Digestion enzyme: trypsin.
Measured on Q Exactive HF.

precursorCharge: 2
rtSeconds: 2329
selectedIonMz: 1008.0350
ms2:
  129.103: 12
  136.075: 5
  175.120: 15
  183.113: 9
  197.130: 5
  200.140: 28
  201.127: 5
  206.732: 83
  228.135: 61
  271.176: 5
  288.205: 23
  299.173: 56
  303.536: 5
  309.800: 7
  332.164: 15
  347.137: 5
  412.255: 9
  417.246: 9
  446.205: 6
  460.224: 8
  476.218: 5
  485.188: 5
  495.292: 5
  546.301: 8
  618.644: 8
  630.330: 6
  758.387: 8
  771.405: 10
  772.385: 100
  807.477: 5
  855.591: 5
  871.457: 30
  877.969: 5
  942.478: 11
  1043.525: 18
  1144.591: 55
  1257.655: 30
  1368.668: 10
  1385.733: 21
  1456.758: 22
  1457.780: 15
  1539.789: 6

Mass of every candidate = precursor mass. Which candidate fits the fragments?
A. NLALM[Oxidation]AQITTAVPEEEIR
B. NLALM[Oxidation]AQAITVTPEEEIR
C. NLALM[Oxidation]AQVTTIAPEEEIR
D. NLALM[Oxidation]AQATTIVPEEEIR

Choice A, NLALM[Oxidation]AQITTAVPEEEIR. Matching b and y ions: 16 for A, 12 for B, 12 for C and 14 for D.

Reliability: strong
Labelled peaks:
y1 175.120
internal-VP 197.130
a2 200.140
b2 228.135
a3 271.176
y2 288.205
b3 299.173
internal-ALM[Oxidation] 332.164
internal-M[Oxidation]AQ 347.137
b4 412.255
y3 417.246
internal-LM[Oxidation]AQ 460.224
internal-PEEE 485.188
b5-CH4SO 495.292
b6 630.330
b7 758.387
y6 772.385
b8-CH4SO 807.477
b8 871.457
y8 942.478
y9 1043.525
b11 1144.591
y11 1257.655
y12 1385.733
y13 1456.758